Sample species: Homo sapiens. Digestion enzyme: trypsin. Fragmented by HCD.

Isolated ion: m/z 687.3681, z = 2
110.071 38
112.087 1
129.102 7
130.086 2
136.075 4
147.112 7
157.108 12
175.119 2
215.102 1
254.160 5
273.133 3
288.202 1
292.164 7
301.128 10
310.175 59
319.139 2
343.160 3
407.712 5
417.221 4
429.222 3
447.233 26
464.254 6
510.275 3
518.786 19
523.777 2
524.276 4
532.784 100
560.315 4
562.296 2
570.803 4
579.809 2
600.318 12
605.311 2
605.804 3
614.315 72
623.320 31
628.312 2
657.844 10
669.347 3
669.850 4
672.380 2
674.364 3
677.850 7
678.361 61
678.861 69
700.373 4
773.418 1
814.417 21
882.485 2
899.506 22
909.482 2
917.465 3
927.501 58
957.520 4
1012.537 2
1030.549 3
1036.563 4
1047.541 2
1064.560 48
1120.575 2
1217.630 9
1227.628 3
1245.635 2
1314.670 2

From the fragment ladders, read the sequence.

With m/z 687.3681 and charge 2+, the precursor has a neutral mass of 1372.722 Da.

y-ion ladder, read starting at the C-terminus, from H2O plus a proton (19.018):
y1 147.112: +128.094 = K
y2 310.175: +163.063 = Y
y3 447.233: +137.058 = H
y4 560.315: +113.082 = L/I
y5 674.364: +114.049 = N
y ion 957.520: +283.156 = residues left unassigned
y ion 1120.575: +163.055 = Y
y ion 1217.630: +97.055 = P
What is left from the last y ion to MH+: 156.10 = R

b series from the N-terminal end, starting value H+ (1.007):
b2 254.160: +253.153 = a gap (could be P + R, in either order)
b3 417.221: +163.061 = Y
b ion 700.373: +283.152 = a gap (could be P + W, in either order)
b ion 814.417: +114.044 = N
b ion 927.501: +113.084 = L/I
b ion 1064.560: +137.059 = H
b ion 1227.628: +163.068 = Y
The whole peptide (MH+ - H2O) lies 128.09 above the last b ion, matching K

Putting the steps together: RPY<283.152>NLHYK. This is not a full sequence. Each L may be isoleucine.

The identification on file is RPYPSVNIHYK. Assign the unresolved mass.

The gap of 283.152 is PSV, calculated 283.153.
The whole peptide comes to 1372.725 Da, against 1372.722 measured.

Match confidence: 99%
Annotated peaks: 147.112 y1; 310.175 y2; 447.233 y3; 560.315 y4; 674.364 y5; 957.520 y8; 1120.575 y9; 1217.630 y10; 254.160 b2; 417.221 b3; 700.373 b6; 814.417 b7; 407.712 b7^2; 927.501 b8; 464.254 b8^2; 1064.560 b9; 532.784 b9^2; 1227.628 b10; 614.315 b10^2; 129.102 y1-18; 130.086 y1-17; 292.164 y2-18; 429.222 y3-18; 600.318 y10-18^2; 909.482 b8-18; 1047.541 b9-17; 523.777 b9-18^2; 605.311 b10-18^2; 605.804 b10-17^2; 672.380 a6; 899.506 a8; 1036.563 a9; 678.361 p-18^2; 273.133 int(HY-28); 301.128 int(HY); 110.071 imm H; 112.087 imm R-17; 136.075 imm Y; 678.861 p-18^2 M+1